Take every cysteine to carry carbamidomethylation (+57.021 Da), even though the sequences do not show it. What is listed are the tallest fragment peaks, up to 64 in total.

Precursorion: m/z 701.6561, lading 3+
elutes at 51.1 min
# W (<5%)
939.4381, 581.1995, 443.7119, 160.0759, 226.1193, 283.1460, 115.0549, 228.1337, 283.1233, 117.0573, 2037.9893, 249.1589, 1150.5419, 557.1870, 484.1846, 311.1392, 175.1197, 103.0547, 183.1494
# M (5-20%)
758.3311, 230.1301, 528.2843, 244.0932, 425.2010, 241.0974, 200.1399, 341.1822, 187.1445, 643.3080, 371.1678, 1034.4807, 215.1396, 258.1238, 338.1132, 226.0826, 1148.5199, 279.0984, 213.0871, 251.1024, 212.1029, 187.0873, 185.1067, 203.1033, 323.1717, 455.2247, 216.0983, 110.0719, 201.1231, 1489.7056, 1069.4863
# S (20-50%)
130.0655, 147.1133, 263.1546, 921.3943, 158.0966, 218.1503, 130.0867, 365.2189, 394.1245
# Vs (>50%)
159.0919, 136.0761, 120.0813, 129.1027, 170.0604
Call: WANENPDKNIYDDYFAK (high, 99%)
Modified residues: none; Monoisotopic mass: 2101.9381 Da; Bond coverage: 10 of 16; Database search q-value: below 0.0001; From protein: DUF4241 domain-containing protein (HMPREF9195_01769, A0AA87TEB9); Position in protein: 155-171; Order not fixed by the main ion series: W1-A2, N3-K8
What each peak is:
120.0813,imm(F)
129.1027,y1-H2O+
130.0867,y1-NH3+
136.0761,imm(Y)
147.1133,y1+
159.0919,imm(W)
200.1399,y2-H2O+
201.1231,y2-NH3+
212.1029,internal-NP
213.0871,internal-PD
216.0983,internal-NE-CO
218.1503,y2+
226.0826,internal-NE-H2O
228.1337,internal-NI
230.1301,a2+
244.0932,internal-NE
251.1024,internal-YD-CO
258.1238,b2+
279.0984,internal-YD
283.1460,internal-YF-CO
311.1392,internal-YF
341.1822,internal-PDK
365.2189,y3+
394.1245,internal-YDD
455.2247,internal-NPDK
484.1846,b4-NH3+
528.2843,y4+
557.1870,internal-YDDY
643.3080,y5+
758.3311,y6+
921.3943,y7+
1034.4807,y8+
1069.4863,b9+
1148.5199,y9+

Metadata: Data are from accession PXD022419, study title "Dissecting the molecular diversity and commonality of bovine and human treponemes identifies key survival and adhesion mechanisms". Recorded for this sample: material: cell pellet. Cleaved with trypsin. Source instrument: Q Exactive.